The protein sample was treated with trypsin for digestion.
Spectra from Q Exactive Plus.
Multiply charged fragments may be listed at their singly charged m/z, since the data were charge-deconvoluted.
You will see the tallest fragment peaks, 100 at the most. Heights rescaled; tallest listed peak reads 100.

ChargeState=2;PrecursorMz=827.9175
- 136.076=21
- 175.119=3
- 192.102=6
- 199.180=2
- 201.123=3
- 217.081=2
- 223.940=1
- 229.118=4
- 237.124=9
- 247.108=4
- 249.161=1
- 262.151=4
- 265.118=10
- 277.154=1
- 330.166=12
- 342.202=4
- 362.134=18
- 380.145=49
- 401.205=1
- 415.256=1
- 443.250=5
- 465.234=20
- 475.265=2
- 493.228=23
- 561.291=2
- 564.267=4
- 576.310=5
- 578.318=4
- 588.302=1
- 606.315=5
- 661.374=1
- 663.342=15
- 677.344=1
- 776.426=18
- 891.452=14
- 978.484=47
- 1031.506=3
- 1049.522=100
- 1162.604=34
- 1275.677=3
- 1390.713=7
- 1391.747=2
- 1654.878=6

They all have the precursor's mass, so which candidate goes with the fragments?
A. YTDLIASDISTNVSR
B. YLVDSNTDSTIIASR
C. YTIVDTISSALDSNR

Best fit: A

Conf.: 99%
Explained peaks:
  1049.522 y10
  380.145 b3
  978.484 y9
  1162.604 y11
  493.228 b4
  136.076 imm. Y
  465.234 a4
  776.426 y7
  362.134 b3-18
  663.342 y6
  891.452 y8
  330.166 internal-TDL
  265.118 b2
  237.124 a2
  1390.713 y13
  576.310 y5
  443.250 internal-TDLI
  606.315 b5
  342.202 internal-DLI
  262.151 y2
  229.118 internal-DL
  578.318 a5
  247.108 b2-18
  201.123 internal-IS
  1275.677 y12
  1031.506 y10-18
  175.119 y1
  475.265 y4
  217.081 internal-TD
  677.344 b6
  588.302 b5-18